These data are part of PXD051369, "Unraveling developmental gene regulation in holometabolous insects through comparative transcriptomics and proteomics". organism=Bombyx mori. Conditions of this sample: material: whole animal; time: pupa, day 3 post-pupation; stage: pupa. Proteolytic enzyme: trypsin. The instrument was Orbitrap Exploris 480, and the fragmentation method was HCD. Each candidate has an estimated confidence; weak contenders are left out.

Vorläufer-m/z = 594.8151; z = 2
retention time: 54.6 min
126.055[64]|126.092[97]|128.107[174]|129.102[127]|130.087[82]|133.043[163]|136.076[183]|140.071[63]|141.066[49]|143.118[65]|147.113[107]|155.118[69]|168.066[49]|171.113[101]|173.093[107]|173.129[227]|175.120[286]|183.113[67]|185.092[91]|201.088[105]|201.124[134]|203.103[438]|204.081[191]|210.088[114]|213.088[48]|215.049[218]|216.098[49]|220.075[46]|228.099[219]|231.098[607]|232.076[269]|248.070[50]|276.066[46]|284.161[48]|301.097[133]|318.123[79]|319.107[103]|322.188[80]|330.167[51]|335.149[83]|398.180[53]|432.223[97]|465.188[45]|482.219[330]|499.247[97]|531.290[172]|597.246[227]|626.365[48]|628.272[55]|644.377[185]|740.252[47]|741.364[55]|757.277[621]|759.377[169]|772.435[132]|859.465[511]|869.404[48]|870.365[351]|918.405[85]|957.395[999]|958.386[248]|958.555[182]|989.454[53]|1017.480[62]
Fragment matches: 175.120 = y1 +R | 432.223 = y3 +QE | 531.290 = y4 +V | 644.377 = y5 +L | 772.435 = y6 +Q | 859.465 = y7 +S | 231.098 = b2 +TE | 330.167 = b3 +V | 626.365 = y5-H2O | 213.088 = b2-H2O | 203.103 = a2
Candidate: TEVSQLVQER
Probability: 0.99
Next best: n/a
PTMs: none
Error: +0.9 ppm
Matched intensity: 25%
Cleavages seen: 7 of 9
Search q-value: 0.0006
Precursor neutral mass: 1187.616 Da
Order not fixed by the main ion series: T1-E2, Q8-E9
Another precursor seems to contribute: AC[Carbamidomethyl]SLC[Carbamidomethyl]DFC[Carbamidomethyl]R, charge 2, m/z 594.73; its peaks: 232.076 = b2 | 319.107 = b3 | 335.149 = y2 | 482.219 = y3 | 597.246 = y4 | 757.277 = y5 | 870.365 = y6 | 957.395 = y7